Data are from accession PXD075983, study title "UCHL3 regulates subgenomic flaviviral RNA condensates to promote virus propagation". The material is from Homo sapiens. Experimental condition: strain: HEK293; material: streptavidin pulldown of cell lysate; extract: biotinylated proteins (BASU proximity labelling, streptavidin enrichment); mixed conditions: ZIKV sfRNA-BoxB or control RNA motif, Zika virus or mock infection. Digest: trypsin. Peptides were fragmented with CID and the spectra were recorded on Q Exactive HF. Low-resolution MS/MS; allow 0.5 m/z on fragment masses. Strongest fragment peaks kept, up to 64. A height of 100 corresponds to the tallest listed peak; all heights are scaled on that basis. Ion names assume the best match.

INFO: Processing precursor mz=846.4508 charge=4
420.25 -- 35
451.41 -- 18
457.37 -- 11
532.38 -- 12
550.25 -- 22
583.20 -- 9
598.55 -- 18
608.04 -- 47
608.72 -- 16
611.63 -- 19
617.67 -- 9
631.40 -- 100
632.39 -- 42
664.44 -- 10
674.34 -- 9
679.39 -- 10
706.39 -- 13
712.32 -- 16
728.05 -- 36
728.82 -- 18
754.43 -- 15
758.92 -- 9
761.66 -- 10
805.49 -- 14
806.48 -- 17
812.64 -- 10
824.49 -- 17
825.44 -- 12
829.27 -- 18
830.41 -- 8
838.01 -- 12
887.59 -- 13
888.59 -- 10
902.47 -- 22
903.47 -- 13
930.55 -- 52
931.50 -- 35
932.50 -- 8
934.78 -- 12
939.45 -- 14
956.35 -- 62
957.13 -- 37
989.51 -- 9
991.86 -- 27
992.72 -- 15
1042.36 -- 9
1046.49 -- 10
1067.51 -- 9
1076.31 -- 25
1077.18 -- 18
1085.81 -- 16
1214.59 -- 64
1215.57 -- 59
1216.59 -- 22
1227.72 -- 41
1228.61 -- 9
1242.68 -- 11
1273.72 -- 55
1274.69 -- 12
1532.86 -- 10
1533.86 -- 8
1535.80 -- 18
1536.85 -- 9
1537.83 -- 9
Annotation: 550.25 (y5), 805.49 (y8), 902.47 (y9), 989.51 (y10), 1214.59 (y12), 608.04 (y12^2), 664.44 (y13^2), 956.35 (y19^2), 1042.36 (y21^2), 1085.81 (y22^2), 532.38 (b2), 631.40 (b3), 930.55 (b6), 934.78 (b16^2), 632.39 (b3 iso1), 903.47 (y9 iso1), 931.50 (b6 iso1), 1215.57 (y12 iso1)
Shortlist:
* [+304.2071]-NLVPTTPGESTAPAQVSTLPQSPAALSSSNR | high
Chemical formula: C138[13C]7H241N39[15N]2O51; Bonds covered: 13 of 30; Observed mass: 3381.774 Da; Residues whose order the peaks leave open: N1-L2, P4-T6, P7-E9, T11-A12, P13-V16, S17-T18, P20-Q21, A24-L26, S27-R31